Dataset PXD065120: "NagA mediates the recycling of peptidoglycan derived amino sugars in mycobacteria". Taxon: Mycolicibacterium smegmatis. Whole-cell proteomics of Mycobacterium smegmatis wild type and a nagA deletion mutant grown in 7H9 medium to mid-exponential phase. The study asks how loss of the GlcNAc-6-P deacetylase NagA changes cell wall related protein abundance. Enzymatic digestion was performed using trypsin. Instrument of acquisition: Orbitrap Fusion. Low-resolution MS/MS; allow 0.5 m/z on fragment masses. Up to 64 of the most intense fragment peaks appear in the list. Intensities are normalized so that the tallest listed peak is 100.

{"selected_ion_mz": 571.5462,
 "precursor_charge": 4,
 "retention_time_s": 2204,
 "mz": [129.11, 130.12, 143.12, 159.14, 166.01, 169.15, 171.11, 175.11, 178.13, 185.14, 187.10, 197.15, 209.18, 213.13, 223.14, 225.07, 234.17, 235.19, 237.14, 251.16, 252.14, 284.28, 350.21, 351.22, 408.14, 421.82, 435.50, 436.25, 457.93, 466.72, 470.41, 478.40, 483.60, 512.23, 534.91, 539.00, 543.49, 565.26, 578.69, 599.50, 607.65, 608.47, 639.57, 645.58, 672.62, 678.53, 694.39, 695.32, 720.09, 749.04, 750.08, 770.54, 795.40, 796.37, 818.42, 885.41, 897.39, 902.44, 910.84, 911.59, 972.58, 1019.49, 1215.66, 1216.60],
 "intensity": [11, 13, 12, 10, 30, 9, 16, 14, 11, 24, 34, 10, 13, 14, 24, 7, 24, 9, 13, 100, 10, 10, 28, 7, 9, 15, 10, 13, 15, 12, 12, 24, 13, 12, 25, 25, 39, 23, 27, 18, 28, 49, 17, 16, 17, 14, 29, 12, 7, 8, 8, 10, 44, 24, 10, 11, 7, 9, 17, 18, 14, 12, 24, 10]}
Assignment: LHVISGGPHGIPVSHTEEFNR (very high)
PTMs: none | Elemental formula: C101H155N31O30 | Calculated monoisotopic mass: 2282.1556 Da | Precursor mass error: +0.0 ppm | Explained intensity: 44% | Bonds covered: 12 of 20 | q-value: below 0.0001
Assigned peaks:
- y1, 175.11
- a2, 223.14
- b2, 251.16
- b3, 350.21
- b3 M+1, 351.22
- y3, 436.25
- y7^2, 466.72
- b10^2, 478.40
- b11^2, 534.91
- y4, 565.26
- y10-18^2, 599.50
- y10^2, 608.47
- y5, 694.39
- y5 M+1, 695.32
- y6, 795.40
- y6 M+1, 796.37
- y17^2, 910.84
- y8, 1019.49
- y10, 1215.66
- y10 M+1, 1216.60